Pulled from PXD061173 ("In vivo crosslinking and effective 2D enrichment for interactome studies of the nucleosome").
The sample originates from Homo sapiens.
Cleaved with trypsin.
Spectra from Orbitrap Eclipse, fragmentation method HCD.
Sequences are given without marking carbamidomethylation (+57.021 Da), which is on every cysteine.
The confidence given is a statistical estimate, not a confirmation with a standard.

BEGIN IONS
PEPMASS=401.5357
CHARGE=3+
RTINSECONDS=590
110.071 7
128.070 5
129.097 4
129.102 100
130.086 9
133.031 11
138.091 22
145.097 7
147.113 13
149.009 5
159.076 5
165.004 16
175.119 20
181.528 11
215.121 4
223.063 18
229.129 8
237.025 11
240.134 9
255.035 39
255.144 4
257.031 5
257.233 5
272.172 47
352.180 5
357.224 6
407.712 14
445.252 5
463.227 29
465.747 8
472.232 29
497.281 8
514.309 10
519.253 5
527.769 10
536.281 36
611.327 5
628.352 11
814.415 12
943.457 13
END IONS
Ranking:
1) MKEGENNKPR | secure
Mods: none
Theoretical neutral mass: 1201.5874 Da
Precursor error: -1.7 ppm
Matched intensity: 42%
Bonds covered: 7 of 9
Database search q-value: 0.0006
From protein: Chromobox protein homolog 5 (CBX5, P45973)
Taxon: Homo sapiens
Order not fixed by the main ion series: G4-E5, N7-K8
What each peak is:
272.172: y2
536.281: y9^2+
472.232: y8^2+
463.227: y8-18^2+
175.119: y1
407.712: y7^2+
943.457: y8
814.415: y7
628.352: y5
514.309: y4
527.769: y9-17^2+
497.281: y4-17
611.327: y5-17
255.144: y2-17